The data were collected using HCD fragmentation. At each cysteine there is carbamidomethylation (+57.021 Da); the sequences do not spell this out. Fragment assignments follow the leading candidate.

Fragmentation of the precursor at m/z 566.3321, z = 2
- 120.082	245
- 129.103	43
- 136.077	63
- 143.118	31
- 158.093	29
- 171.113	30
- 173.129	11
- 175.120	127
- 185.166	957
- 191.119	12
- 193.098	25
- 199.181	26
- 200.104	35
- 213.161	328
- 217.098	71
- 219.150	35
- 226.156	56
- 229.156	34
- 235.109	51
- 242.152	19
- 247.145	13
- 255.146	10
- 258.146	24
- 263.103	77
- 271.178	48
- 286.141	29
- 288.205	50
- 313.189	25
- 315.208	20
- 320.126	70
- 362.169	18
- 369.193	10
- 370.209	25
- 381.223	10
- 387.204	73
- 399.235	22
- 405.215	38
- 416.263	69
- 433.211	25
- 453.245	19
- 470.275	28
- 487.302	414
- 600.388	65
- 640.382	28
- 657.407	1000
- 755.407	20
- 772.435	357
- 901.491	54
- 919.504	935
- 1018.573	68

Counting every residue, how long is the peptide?
It has 10 residues.

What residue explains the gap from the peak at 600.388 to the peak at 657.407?
The peaks are 57.019 apart, matching glycine (G) with residue mass 57.021.

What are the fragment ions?
- 120.082: F immonium
- 143.118: int GI-CO
- 158.093: y1-NH3
- 171.113: int GI
- 175.120: y1
- 185.166: a2
- 200.104: int AQ
- 213.161: b2
- 219.150: int VF-CO
- 235.109: int FD-CO
- 242.152: int QI
- 247.145: int VF
- 263.103: int FD
- 271.178: y2-NH3
- 286.141: int DGI
- 288.205: y2
- 313.189: int IAQ
- 320.126: int FDG
- 370.209: int GIAQ
- 399.235: y3-NH3
- 416.263: y3
- 433.211: int FDGI
- 470.275: y4-NH3
- 487.302: y4
- 600.388: y5
- 640.382: y6-NH3
- 657.407: y6
- 755.407: y7-NH3
- 772.435: y7
- 901.491: y8-H2O
- 919.504: y8
- 1018.573: y9

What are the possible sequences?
{"IVFDGIAQIR": "99%"}

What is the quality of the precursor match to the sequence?
The mass error is +4.3 ppm, as the calculated m/z is 566.3297.

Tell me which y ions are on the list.
y1, y2, y3, y4, y5, y6, y7, y8 and y9.

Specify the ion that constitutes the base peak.
m/z 657.407 is identified as y6, representing the last 6 residues (GIAQIR), charge 1+.

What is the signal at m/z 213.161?
Assignment for m/z 213.161: b2, i.e. the first 2 residues (IV), charge 1+.